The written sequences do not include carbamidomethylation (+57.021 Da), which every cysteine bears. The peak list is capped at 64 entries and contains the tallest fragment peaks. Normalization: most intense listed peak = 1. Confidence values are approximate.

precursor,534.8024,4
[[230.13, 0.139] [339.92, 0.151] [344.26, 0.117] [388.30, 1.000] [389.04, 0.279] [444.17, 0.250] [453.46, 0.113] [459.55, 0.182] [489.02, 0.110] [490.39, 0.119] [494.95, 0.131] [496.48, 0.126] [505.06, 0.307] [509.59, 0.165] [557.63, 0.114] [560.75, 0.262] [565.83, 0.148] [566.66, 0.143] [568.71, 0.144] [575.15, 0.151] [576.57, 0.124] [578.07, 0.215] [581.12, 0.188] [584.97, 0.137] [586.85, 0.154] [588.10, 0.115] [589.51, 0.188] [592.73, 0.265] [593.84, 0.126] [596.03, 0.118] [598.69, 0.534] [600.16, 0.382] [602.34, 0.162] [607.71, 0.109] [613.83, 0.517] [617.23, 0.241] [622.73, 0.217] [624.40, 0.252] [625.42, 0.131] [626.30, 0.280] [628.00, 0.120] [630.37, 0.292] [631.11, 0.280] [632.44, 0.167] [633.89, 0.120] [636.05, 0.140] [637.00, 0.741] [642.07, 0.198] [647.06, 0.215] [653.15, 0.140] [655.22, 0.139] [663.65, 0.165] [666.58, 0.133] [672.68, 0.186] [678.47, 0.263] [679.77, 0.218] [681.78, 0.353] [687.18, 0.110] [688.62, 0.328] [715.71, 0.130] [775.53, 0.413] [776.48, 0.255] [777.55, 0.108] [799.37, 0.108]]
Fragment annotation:
678.47 → y6
775.53 → y7 +P
388.30 → y7(2+)
509.59 → y9(2+) +IE
565.83 → y10(2+) +I
598.69 → y16(3+)
230.13 → b2 +TK
344.26 → b3 +N
655.22 → b6 +PVD
681.78 → b12(2+)
776.48 → y7 13C
Rank 1: TKNPVDHTLIIEPPVRLHG [secure, 99%]
Modified residues: none; Calculated monoisotopic mass: 2135.1851 Da; Mass error: -2.2 ppm; Explained intensity: 25%; Cleavages seen: 7 of 18; From protein: Probable acetyl-coenzyme A synthetase (SPCC191.02c, P78773); Residues: 2-20

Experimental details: Sampled organism(s): Schizosaccharomyces pombe OY26. Experimental condition: strain: oy26; material: whole cell lysate; extract: in-gel digest with AspN. Protease: Asp-N. The instrument in this experiment was LTQ Orbitrap Elite; ions were fragmented by CID. Fragment m/z values are accurate only to about 0.5.